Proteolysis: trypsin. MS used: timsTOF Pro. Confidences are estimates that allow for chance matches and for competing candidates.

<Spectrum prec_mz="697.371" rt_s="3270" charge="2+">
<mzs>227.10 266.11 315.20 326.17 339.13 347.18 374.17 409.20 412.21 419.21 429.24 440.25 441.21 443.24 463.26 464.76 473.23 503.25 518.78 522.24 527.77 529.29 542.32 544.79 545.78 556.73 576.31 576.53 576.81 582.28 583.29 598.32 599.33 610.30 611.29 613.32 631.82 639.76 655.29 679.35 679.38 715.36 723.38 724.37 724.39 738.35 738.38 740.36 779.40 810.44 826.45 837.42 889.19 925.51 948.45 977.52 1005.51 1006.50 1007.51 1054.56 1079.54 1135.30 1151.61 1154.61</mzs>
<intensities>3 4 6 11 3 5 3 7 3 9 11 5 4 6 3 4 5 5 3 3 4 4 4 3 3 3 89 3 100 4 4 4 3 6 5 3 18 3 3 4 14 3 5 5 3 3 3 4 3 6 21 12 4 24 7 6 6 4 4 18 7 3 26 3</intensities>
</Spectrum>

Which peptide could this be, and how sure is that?
LEPEVFHLNPAK, firm

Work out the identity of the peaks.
{"y(3)": 315.20, "y(4)": 429.24, "y(6)": 679.38, "y(7)": 826.45, "y(8)": 925.51, "y(8)²⁺": 463.26, "y(9)": 1054.56, "y(10)": 1151.61, "y(10)²⁺": 576.31, "b(6)": 715.36, "b(9)": 1079.54, "y(11)-H2O²⁺": 631.82, "internal PEV": 326.17, "internal PEVF": 473.23, "internal PEVFHL": 723.38, "y(10)²⁺ 13C": 576.81}

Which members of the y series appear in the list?
y3, y4, y6, y7, y8, y9 and y10.

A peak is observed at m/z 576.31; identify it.
m/z 576.31 is labelled y(10)²⁺, which refers to the last 10 residues (PEVFHLNPAK), charge 2+.

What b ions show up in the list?
b6 and b9.